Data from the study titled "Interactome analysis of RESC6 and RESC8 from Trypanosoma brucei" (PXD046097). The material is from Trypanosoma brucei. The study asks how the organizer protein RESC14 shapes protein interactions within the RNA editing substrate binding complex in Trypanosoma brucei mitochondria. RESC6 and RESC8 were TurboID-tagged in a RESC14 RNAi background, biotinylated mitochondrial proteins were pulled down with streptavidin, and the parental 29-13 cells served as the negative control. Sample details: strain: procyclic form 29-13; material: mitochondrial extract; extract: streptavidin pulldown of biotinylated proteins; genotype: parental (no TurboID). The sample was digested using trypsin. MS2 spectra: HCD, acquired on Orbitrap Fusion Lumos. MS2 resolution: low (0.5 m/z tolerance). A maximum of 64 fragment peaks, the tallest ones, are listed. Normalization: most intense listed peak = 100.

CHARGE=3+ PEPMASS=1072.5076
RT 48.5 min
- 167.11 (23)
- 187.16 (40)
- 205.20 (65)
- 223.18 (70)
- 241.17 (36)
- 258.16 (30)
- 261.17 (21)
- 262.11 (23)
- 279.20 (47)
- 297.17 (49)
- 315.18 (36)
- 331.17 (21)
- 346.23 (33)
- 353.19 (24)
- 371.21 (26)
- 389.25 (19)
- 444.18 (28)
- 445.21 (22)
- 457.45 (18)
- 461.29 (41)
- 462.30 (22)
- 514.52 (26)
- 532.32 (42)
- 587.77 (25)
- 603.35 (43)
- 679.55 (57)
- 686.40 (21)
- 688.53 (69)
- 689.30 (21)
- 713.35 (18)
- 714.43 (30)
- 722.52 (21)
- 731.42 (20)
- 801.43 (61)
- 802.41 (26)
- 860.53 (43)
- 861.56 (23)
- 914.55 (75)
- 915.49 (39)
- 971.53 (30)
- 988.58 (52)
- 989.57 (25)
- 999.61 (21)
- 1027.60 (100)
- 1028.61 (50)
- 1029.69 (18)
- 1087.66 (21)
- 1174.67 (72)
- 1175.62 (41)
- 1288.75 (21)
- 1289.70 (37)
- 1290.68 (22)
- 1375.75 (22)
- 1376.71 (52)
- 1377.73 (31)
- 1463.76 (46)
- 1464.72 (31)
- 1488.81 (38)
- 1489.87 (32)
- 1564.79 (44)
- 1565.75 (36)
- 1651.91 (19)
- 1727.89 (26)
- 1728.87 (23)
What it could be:
1) RAQNSEDILM(+15.99)NSLYTSSDSVQEQAADAQK, 0.99
Modifications: oxidation on M10
Chemical formula: C130H211N39O54S
Matched intensity: 68%
Backbone bonds with an ion: 20 of 28
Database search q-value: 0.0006
Protein match: Acetyl-CoA carboxylase, putative (Tb08.10K10.720, Q57YR7)
Location: 1337-1365
Order not fixed by the main ion series: R1-S5, M10-N11, D18-S19, A27-K29
Peaks accounted for: [(258.16, "y_2-17"), (279.20, "b_5^2"), (346.23, "y_3"), (461.29, "y_4"), (514.52, "b_9^2"), (532.32, "y_5"), (587.77, "b_10^2 or y_11^2"), (603.35, "y_6"), (686.40, "b_6"), (688.53, "b_12^2"), (714.43, "y_7-17"), (731.42, "y_7"), (801.43, "b_7"), (802.41, "b_7+i"), (860.53, "y_8"), (861.56, "y_8+i"), (914.55, "b_8"), (915.49, "b_8+i"), (971.53, "y_9-17"), (988.58, "y_9"), (989.57, "y_9+i"), (999.61, "a_9"), (1027.60, "b_9"), (1028.61, "b_9+i"), (1087.66, "y_10"), (1174.67, "y_11 or b_10"), (1288.75, "b_11"), (1289.70, "y_12"), (1290.68, "y_12+i"), (1375.75, "b_12"), (1376.71, "y_13"), (1377.73, "y_13+i"), (1463.76, "y_14"), (1464.72, "y_14+i"), (1488.81, "b_13"), (1489.87, "b_13+i"), (1564.79, "y_15"), (1565.75, "y_15+i"), (1651.91, "b_14"), (1727.89, "y_16"), (1728.87, "y_16+i")]